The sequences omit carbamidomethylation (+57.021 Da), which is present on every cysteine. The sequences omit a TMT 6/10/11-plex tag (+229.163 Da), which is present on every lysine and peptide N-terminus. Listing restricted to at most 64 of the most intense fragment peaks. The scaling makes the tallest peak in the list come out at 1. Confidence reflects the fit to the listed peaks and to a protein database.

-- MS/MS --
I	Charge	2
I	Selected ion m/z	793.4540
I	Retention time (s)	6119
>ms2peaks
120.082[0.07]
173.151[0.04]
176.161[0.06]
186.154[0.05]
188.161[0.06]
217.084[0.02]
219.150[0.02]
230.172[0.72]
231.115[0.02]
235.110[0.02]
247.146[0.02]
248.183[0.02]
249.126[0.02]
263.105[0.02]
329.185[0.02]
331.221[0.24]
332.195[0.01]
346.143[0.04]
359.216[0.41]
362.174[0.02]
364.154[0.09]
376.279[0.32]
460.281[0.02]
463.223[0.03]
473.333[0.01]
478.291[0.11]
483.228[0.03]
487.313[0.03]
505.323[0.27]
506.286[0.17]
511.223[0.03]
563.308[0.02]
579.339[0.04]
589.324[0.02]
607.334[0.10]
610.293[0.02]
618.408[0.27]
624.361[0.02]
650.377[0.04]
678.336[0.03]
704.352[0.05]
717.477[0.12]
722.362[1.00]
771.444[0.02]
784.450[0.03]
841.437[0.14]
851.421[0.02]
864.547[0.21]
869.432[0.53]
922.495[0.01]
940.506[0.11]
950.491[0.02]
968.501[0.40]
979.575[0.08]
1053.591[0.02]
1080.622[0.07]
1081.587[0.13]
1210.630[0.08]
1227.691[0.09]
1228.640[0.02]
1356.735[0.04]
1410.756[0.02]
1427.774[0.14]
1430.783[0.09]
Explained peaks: 376.279 = y1, 505.323 = y2, 618.408 = y3, 717.477 = y4, 864.547 = y5, 979.575 = y6, 1080.622 = y7, 1227.691 = y8, 359.216 = b1, 506.286 = b2, 607.334 = b3, 722.362 = b4, 869.432 = b5, 968.501 = b6, 1081.587 = b7, 1210.630 = b8, 487.313 = y2-H2O, 589.324 = b3-H2O, 704.352 = b4-H2O, 851.421 = b5-H2O, 950.491 = b6-H2O, 331.221 = a1, 478.291 = a2, 579.339 = a3, 841.437 = a5, 940.506 = a6, 1053.591 = a7, 784.450 = precursor-H2O^2, 217.084 = int TD, 219.150 = int FV-CO, 231.115 = int FT-H2O, 235.110 = int DF-CO, 247.146 = int FV, 249.126 = int FT, 263.105 = int DF, 346.143 = int FTD-H2O, 362.174 = int DFV, 364.154 = int FTD, 463.223 = int TDFV, 511.223 = int FTDF, 120.082 = imm F, 230.172 = cleaved tag
Best match: EFTDFVIEK (confidence 99%)
Molecular formula: C69[13C]8H118N12[15N]2O21
Calculated mass: 1584.8805 Da
Matched intensity: 88%
Bond coverage: 8 of 8
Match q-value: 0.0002
Organism: Desulfitobacterium hafniense
Observed mass: 1584.893 Da
Stretches of unproven order: none

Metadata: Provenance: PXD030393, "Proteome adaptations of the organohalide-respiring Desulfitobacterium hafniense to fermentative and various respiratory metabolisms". The sample was sourced from Desulfitobacterium hafniense DCB-2. Conditions of this sample: strain: DCB-2; material: cells; extract: OFF-Gel peptide fraction; fraction: 01. Peptides were generated by digestion with trypsin. MS2 spectra: HCD, acquired on Orbitrap Fusion Lumos.